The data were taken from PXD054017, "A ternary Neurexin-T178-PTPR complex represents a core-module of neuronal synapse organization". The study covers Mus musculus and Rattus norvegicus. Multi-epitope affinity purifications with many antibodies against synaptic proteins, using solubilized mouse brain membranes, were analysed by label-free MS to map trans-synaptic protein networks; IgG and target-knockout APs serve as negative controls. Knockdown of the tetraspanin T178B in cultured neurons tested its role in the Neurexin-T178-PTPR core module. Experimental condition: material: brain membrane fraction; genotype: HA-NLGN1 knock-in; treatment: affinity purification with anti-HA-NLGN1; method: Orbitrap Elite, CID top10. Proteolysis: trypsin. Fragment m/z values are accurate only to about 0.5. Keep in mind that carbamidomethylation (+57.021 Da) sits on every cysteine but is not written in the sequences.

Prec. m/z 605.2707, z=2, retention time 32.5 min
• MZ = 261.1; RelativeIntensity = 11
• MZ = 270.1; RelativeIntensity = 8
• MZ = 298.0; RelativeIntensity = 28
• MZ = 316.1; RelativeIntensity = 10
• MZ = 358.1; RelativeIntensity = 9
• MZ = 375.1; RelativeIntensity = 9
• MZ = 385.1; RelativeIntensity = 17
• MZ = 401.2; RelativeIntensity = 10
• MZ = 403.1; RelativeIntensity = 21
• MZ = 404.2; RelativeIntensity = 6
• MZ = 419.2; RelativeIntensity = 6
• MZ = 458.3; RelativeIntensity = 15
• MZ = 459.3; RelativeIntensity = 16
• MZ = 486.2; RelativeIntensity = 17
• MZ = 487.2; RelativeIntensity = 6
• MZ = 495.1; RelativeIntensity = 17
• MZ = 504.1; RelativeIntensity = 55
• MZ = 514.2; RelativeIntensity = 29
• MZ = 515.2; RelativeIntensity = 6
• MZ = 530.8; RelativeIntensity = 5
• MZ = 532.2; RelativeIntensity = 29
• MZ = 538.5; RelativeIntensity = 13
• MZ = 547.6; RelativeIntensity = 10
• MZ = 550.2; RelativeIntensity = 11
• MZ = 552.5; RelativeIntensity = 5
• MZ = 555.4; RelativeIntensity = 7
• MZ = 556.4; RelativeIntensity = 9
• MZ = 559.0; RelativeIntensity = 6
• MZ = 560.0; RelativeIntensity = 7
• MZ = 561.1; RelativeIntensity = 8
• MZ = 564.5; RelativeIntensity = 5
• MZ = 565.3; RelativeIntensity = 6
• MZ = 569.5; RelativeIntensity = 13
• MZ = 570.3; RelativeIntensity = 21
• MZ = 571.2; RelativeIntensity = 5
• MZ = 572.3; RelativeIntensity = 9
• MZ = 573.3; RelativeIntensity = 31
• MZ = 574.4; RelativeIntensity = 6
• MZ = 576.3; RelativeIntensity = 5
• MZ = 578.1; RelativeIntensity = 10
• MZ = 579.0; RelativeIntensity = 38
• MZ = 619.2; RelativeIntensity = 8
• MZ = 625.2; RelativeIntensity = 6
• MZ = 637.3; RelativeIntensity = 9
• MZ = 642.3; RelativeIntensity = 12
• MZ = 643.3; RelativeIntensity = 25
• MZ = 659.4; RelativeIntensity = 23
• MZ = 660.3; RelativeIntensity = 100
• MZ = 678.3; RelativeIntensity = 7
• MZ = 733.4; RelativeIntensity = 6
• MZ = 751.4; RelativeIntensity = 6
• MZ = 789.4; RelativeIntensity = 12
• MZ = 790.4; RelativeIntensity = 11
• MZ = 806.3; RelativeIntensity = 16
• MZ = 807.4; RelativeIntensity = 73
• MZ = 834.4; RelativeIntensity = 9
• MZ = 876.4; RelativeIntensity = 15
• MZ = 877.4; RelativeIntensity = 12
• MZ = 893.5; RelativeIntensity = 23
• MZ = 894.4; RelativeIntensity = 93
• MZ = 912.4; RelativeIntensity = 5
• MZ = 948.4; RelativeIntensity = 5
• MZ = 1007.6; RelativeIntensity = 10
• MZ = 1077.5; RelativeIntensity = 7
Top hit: DSLSFSNTN(-nh3)NK
Probability correct: 40%
Competing matches: DSLSFSNTNN(-nh3)K (35%)
Positional isomers that this scan does not fully resolve.
Ion assignments for the leading candidate: y2 (261.1), y3 (358.1), y4 (459.3), y5 (573.3), y6 (660.3), y7 (807.4), y8 (894.4), y9 (1007.6), y9^2 (504.1), b3 (316.1), b4 (403.1), b5 (550.2), b6 (637.3), b7 (751.4), y6-H2O (642.3), y6-NH3 (643.3), y8-H2O (876.4), y10-NH3 (1077.5), b4-H2O (385.1), b5-H2O (532.2), b6-H2O (619.2), b7-H2O (733.4), b8-H2O (834.4), a4 (375.1), y5 M+1 (574.4)